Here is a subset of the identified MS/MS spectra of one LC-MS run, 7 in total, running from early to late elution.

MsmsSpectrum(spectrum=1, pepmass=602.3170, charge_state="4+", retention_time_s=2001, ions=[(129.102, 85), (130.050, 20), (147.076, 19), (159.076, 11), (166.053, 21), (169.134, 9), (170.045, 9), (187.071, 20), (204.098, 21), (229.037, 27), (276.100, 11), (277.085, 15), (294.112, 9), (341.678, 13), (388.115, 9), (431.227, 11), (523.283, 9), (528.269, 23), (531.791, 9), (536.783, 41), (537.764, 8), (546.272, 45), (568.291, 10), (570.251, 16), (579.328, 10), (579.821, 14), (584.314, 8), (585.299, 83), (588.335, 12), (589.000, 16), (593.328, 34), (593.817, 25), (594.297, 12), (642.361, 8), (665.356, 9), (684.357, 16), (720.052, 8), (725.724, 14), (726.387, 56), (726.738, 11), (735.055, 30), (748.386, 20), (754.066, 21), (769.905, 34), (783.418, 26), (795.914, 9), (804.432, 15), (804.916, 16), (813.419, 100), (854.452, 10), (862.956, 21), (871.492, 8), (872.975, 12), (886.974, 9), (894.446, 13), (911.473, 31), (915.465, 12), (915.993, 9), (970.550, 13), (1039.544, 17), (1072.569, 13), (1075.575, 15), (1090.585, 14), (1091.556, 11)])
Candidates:
- KNTSPGPVSSPGRASGTTRPGPLGQ (prob. 90%)
Intensity explained: 46% | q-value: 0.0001 | Source protein: Proline-rich protein 36 (PRR36, Q9H6K5) | Protein positions: 107-131 | Taxon: Homo sapiens
Fragment matches:
  147.076 y1
  204.098 y2
  726.387 y15^2+
  769.905 y16^2+
  813.419 y17^2+
  862.956 y18^2+
  911.473 y19^2+
  431.227 b4
  528.269 b5
  585.299 b6
  341.678 b7^2+
  735.055 b23^3+
  754.066 b24^3+
  130.050 y1-17
  187.071 y2-17
  804.916 y17-17^2+
  854.452 y18-17^2+
  1091.556 b12-18
  546.272 b12-18^2+
  159.076 internal AS

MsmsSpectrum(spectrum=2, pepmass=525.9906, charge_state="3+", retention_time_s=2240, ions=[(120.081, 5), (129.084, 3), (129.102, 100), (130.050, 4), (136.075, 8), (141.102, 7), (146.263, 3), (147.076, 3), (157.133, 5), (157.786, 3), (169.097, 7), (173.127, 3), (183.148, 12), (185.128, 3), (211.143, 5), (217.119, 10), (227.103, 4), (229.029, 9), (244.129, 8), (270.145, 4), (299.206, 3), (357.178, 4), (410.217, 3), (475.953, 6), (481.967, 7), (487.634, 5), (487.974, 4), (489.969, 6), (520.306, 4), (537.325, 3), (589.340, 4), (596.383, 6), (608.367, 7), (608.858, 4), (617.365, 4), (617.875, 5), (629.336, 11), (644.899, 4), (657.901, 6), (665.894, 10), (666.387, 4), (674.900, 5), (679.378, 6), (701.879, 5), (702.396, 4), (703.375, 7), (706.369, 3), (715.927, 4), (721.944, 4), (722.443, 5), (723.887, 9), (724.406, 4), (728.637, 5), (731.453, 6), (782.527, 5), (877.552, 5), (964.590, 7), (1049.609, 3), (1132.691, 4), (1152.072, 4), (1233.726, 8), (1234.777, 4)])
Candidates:
- KVAIIRTPPKSPATP (prob. 90%)
Intensity explained: 21% | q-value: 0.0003 | Source protein: Microtubule-associated protein 2 (MAP2, P11137) | Protein positions: 1643-1657 | Taxon: Homo sapiens
Fragment matches:
  217.119 y2
  674.900 y13^2+
  299.206 b3
  782.527 b7
  596.383 b11^2+
  644.899 b12^2+
  270.145 y3-18
  679.378 y7-18
  665.894 y13-18^2+
  666.387 y13-17^2+
  715.927 y14-17^2+
  211.143 b2-17
  141.102 b3-18^2+
  721.944 b14-18^2+
  722.443 b14-17^2+
  520.306 precursor-17^3+
  357.178 internal SPAT

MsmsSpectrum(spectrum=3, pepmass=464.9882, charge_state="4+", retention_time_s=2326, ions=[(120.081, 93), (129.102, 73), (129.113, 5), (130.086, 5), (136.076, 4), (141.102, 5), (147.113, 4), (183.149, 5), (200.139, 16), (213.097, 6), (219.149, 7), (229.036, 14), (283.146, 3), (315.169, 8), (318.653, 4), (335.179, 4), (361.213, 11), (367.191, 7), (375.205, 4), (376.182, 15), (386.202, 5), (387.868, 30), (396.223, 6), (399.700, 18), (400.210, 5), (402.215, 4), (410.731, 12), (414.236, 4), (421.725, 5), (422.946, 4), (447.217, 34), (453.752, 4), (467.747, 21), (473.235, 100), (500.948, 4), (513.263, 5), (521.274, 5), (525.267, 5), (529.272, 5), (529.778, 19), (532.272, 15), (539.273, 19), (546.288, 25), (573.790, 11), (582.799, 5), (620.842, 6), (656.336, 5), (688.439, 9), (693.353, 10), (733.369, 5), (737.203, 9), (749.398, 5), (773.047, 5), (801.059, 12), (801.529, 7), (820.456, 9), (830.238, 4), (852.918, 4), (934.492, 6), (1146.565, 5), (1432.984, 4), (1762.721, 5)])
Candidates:
- KC(+57.02)LHPLANETFVAKDN (prob. 99%)
Intensity explained: 43% | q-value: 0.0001 | Source protein: Four and a half LIM domains protein 1 (FHL1, Q13642) | Protein positions: 70-85 | Taxon: Homo sapiens
Fragment matches:
  376.182 y3
  447.217 y4
  546.288 y5
  693.353 y6
  402.215 b3
  539.273 b4
  749.398 b6
  375.205 b6^2+
  820.456 b7
  410.731 b7^2+
  934.492 b8
  467.747 b8^2+
  532.272 b9^2+
  582.799 b10^2+
  656.336 b11^2+
  529.272 y5-17
  521.274 b4-18
  1146.565 b10-18
  573.790 b10-18^2+
  315.169 internal AKD
  396.223 internal PLAN
  414.236 internal VAKD
  525.267 internal PLANE
  120.081 immonium F

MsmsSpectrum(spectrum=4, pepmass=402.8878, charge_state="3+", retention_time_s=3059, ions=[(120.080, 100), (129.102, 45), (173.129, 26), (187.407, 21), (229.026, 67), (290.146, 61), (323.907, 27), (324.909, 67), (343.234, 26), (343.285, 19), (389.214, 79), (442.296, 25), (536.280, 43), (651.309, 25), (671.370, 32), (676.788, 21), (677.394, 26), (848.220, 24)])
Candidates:
- KLTVNDFVRD (prob. 99%)
Intensity explained: 50% | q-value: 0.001
Fragment matches:
  290.146 y2
  389.214 y3
  536.280 y4
  651.309 y5
  343.234 b3
  671.370 b6
  120.080 immonium F

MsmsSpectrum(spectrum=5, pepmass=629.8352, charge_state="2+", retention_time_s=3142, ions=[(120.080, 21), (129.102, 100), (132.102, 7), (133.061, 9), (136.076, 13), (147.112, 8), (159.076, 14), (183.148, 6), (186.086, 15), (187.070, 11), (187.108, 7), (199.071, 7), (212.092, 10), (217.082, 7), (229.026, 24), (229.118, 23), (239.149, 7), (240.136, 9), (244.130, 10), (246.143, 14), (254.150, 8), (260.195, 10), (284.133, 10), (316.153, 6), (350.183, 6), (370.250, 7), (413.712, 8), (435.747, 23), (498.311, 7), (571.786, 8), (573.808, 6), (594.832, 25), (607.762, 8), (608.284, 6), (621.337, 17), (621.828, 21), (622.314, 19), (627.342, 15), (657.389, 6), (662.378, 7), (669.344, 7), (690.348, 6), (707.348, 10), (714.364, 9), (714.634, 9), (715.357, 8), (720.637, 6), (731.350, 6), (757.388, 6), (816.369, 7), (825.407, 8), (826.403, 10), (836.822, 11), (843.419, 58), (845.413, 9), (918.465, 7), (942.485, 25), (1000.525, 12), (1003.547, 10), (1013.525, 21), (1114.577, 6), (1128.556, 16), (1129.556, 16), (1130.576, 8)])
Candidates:
- KQQIESEVANL (prob. 99%)
Intensity explained: 27% | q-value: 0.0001 | Source protein: COP9 signalosome complex subunit 7a (COPS7A, Q9UBW8) | Protein positions: 206-216 | Taxon: Homo sapiens
Fragment matches:
  132.102 y1
  246.143 y2
  1130.576 y10
  498.311 b4
  627.342 b5
  714.364 b6
  843.419 b7
  942.485 b8
  1013.525 b9
  229.118 y2-17
  239.149 b2-18
  240.136 b2-17
  825.407 b7-18
  826.403 b7-17

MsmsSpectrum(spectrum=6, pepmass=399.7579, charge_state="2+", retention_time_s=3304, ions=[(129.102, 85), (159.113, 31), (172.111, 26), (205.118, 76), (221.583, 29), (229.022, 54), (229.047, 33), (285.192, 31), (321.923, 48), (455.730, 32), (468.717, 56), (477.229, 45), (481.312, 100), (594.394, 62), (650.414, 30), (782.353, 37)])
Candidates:
- KGVPVISV (prob. 90%)
Intensity explained: 35% | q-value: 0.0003 | Source protein: Scaffold attachment factor B1 (SAFB, Q15424) | Protein positions: 570-577 | Taxon: Homo sapiens
Fragment matches:
  205.118 y2
  285.192 b3
  481.312 b5
  594.394 b6

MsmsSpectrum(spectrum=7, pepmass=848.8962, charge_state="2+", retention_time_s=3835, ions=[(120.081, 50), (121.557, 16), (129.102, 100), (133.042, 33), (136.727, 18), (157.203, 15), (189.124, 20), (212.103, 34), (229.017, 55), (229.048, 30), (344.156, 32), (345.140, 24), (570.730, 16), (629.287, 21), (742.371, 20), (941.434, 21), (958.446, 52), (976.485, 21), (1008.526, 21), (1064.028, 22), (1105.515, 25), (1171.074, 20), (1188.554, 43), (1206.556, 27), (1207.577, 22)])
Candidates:
- KNQLEESEFTC(+57.02)AAAV (prob. 90%)
Intensity explained: 36% | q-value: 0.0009 | Source protein: Unconventional myosin-XVIIIa (MYO18A, Q92614) | Protein positions: 1689-1703 | Taxon: Homo sapiens
Fragment matches:
  189.124 y2
  742.371 b6
  958.446 b8
  1105.515 b9
  1206.556 b10
  1188.554 b10-18
  120.081 immonium F
  133.042 immonium C(cam)

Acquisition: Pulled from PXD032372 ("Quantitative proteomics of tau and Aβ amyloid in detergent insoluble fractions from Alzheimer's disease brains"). Taxonomy: Homo sapiens. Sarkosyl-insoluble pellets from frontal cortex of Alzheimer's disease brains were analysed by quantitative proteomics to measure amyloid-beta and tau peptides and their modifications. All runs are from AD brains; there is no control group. Experimental condition: material: frontal cortex; clinical group: Alzheimer's disease. Proteolysis was carried out with Lys-N. The mass spectrometer used was Orbitrap Eclipse, with HCD as the fragmentation method.